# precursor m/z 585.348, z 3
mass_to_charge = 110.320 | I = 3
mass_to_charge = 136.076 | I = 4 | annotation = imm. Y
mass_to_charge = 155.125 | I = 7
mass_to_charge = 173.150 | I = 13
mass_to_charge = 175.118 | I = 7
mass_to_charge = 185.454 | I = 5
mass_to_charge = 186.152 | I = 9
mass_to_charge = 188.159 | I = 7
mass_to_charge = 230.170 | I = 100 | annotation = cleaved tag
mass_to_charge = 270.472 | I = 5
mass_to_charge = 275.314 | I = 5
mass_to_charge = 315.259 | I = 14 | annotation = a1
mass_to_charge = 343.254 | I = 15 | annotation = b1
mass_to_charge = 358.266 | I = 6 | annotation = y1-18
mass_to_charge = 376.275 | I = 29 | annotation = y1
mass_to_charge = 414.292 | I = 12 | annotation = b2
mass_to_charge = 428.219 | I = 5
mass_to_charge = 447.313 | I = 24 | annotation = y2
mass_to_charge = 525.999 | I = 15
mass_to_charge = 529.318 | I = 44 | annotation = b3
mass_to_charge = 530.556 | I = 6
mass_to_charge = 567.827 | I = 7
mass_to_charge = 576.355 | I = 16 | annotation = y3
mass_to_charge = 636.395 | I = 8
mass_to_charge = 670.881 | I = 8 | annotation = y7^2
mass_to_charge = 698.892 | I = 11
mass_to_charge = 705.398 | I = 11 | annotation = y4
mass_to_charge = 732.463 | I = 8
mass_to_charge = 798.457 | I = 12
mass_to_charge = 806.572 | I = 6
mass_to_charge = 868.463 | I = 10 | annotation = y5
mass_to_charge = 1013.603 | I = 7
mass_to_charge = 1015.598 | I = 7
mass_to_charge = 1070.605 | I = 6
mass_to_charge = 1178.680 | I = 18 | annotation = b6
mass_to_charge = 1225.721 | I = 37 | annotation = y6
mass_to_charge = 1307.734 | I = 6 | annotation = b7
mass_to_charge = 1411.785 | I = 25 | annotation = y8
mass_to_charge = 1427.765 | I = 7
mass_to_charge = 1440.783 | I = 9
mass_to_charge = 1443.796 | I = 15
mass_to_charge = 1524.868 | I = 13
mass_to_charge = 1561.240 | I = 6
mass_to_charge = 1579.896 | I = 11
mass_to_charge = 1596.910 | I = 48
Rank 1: (tmt)-LADK(tmt)YEEAK(tmt) (prob. 99%)
Modifications: a TMT 6/10/11-plex tag on the N-terminus, a TMT 6/10/11-plex tag on K4 and a TMT 6/10/11-plex tag on K9 | Explained intensity: 59% | Bond coverage: 8 of 8 | Protein: Nucleoporin 88 (NUP88, A0A8C0PN84) | Location: 620-628 | Taxon: Canis lupus | Order not shown by the fragments: none

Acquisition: The sample was prepared from Canis lupus familiaris. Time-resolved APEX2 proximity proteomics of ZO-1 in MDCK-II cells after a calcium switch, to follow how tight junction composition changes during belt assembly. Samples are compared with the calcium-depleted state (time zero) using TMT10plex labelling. Sample details: strain: MDCK-II. The digest was prepared with trypsin. Acquired on Orbitrap Fusion Lumos.